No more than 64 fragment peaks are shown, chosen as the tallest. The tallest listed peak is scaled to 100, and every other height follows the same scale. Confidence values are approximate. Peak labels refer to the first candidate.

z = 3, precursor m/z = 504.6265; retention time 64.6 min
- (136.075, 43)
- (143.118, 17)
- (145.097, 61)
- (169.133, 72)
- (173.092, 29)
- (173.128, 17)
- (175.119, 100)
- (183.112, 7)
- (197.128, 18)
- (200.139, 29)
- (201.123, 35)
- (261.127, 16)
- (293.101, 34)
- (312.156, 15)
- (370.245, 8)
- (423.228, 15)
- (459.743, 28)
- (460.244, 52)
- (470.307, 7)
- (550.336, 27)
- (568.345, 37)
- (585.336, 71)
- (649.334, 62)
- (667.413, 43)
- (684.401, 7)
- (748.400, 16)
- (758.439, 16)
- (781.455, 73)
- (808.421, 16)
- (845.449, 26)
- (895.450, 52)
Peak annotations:
175.119,y1
649.334,y5
748.400,y6
845.449,y7
423.228,y7++
200.139,b2
370.245,b4
568.345,b6
667.413,b7
470.307,y4-CH4SO
585.336,y5-CH4SO
684.401,y6-CH4SO
781.455,y7-CH4SO
183.112,b2-NH3
550.336,b6-H2O
312.156,internal PVD
First choice: KAGLPTVPVDVLM(ox)R
Probability correct: 99%
PTMs: oxidation on M13
Molecular formula: C67H118N18O19S
Intensity explained: 52%
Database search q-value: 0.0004
Observed mass: 1510.858 Da
Order taken from the database: K1-A2, G3-L4, P5-T6, D10-M13

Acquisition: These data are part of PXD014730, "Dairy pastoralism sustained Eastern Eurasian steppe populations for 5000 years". Conditions of this sample: organism: Homo sapiens (ancient); material: dental calculus; extract: demineralized, SP3 protein extraction. The sample was digested using trypsin. Instrument | Q Exactive.